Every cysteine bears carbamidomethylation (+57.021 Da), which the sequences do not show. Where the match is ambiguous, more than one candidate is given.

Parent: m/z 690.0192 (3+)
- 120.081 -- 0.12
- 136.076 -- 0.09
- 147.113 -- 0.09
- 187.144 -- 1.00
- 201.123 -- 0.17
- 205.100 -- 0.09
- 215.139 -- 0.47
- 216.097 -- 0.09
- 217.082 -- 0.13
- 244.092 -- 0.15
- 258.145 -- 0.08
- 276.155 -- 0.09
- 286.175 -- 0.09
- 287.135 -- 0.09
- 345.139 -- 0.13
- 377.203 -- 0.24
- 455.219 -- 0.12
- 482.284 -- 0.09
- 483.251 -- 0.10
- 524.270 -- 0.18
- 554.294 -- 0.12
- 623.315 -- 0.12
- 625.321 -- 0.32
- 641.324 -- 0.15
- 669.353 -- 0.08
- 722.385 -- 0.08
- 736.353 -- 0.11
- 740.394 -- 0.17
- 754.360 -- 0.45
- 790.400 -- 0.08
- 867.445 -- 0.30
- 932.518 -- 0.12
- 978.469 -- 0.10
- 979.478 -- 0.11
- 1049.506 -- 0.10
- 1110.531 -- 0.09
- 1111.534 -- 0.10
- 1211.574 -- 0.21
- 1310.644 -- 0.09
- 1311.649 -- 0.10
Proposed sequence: TLASGAASVVTDQIETFTEK
Certainty: 99%
Modifications: none | Calculated monoisotopic mass: 2067.0372 Da | Bonds covered: 12 of 19 | From protein: Putative FAD-containing monooxygenase MymA (mymA, P9WNF7) | Location: 308-327 | Observed mass: 2067.036 Da | Order taken from the database: T1-L2, S4-V9, D12-Q13
Explained peaks:
m/z 120.081: F immonium
m/z 147.113: y1
m/z 187.144: a2
m/z 201.123: internal-VT
m/z 215.139: b2
m/z 216.097: internal-ASG
m/z 217.082: internal-TD
m/z 244.092: internal-DQ
m/z 258.145: y2-18
m/z 276.155: y2
m/z 286.175: b3
m/z 287.135: internal-ASGA
m/z 345.139: internal-TDQ
m/z 377.203: y3
m/z 483.251: b6-18
m/z 524.270: y4
m/z 554.294: b7-18
m/z 625.321: y5
m/z 641.324: b8-18
m/z 736.353: y6-18
m/z 740.394: b9-18
m/z 754.360: y6
m/z 867.445: y7
m/z 978.469: y8-17
m/z 979.478: y8-17 isotope
m/z 1110.531: y9
m/z 1111.534: y9 isotope
m/z 1211.574: y10
m/z 1310.644: y11
m/z 1311.649: y11 isotope

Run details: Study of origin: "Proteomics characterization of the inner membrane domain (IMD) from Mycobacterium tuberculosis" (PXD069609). The sample was obtained from Mycobacterium tuberculosis TBR27. Membrane domains of Mycobacterium tuberculosis were separated by sucrose density gradient into the inner membrane domain (IMD) and the conventional plasma membrane-cell wall fraction (PM-CW). Proteomes were compared in biological triplicates. A separate IP experiment used PyrD-HA to purify IMD vesicles, with wild-type as negative control. Membrane fractions pelleted, SDS-PAGE short run, in-gel trypsin digestion; nanoLC on C18 column, 150 min gradient, Q Exactive DDA, HCD. Conditions of this sample: material: inner membrane domain fraction; medium: Middlebrook 7H9 with OADC. Digested with trypsin. Mass spectrometer used: Q Exactive.